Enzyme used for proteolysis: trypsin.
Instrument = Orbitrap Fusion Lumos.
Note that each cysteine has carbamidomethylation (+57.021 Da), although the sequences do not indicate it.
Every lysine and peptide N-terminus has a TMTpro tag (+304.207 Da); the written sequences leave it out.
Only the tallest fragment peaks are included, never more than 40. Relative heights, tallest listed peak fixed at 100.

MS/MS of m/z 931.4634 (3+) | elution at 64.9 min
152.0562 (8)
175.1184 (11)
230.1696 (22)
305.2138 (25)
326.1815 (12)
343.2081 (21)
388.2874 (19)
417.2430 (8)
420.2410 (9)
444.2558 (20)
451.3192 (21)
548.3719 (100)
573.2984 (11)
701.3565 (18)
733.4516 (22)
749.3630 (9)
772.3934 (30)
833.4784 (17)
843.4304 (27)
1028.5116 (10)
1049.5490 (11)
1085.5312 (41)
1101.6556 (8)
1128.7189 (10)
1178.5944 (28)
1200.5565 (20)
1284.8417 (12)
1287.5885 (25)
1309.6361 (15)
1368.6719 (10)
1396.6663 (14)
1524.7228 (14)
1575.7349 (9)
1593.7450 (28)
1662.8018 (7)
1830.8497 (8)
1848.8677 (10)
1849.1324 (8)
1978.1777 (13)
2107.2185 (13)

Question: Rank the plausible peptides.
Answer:
1) RLSGDSEEMSQS[+79.9663]PTGLGQPK [98%]

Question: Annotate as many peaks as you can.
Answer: [(451.3192, "y1"), (548.3719, "y2"), (733.4516, "y4"), (1101.6556, "y8"), (833.4784, "b5"), (417.2430, "b5 2+"), (1049.5490, "b7"), (1178.5944, "b8"), (1309.6361, "b9"), (1396.6663, "b10"), (1524.7228, "b11"), (1593.7450, "b12-H3PO4"), (1848.8677, "b15-H3PO4"), (1368.6719, "a10"), (305.2138, "whole tag")]